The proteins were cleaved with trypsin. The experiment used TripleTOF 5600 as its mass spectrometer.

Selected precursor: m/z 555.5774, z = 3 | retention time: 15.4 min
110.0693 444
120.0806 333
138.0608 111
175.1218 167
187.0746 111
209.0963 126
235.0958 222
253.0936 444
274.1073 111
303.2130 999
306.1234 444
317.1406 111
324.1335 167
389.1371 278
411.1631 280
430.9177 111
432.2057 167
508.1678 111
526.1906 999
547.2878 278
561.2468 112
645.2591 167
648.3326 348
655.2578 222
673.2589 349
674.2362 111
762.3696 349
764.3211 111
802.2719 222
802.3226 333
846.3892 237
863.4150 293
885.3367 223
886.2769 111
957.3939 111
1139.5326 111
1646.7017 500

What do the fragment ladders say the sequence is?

Given a precursor m/z of 555.5774 and a charge of 3+, the neutral mass equals 1663.710 Da.

From the C-terminus, the y series, with water plus one proton (19.018) as its origin:
y1 175.1218: +156.1040 = R
y2 303.2130: +128.0912 = K
y4 547.2878: +244.0748 = a gap (could be D + E, or M(+15.99) + P, in either order)
y5 648.3326: +101.0448 = T
y6 762.3696: +114.0370 = N
y7 863.4150: +101.0454 = T
y9 1139.5326: +276.1176 = a gap (could be E + F, in either order)
From the last y ion to the intact peptide (MH+): 525.19 = an unassigned stretch

Stepping through the b ions from the N-terminus, beginning from a proton (1.007):
b2 253.0936: +252.0863 = a gap (could be D + H, in either order)
b3 324.1335: +71.0399 = A
b4 411.1631: +87.0296 = S
b5 526.1906: +115.0275 = D
b6 673.2589: +147.0683 = F

From b 673.2589, y 863.4150 and the neutral mass: 129.05 = E

Together the steps give [252.0863]ASDFETNT[244.0748]KR, with each open stretch written as its mass.

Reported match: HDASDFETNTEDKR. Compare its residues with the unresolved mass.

252.0863 = HD (calculated 252.086)
244.0748 = ED (calculated 244.070)
Calculated mass 1663.707 Da; observed 1663.710 Da.

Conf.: very high
Ion assignments:
mz,ion
110.07,imm H
120.08,imm F
175.12,y1
253.09,b2
303.21,y2
306.12,b3-18
324.13,b3
411.16,b4
526.19,b5
547.29,y4
645.26,a6
648.33,y5
655.26,b6-18
673.26,b6
762.37,y6
764.32,y13^2+
846.39,y7-17
863.42,y7
885.34,b8-18
1139.53,y9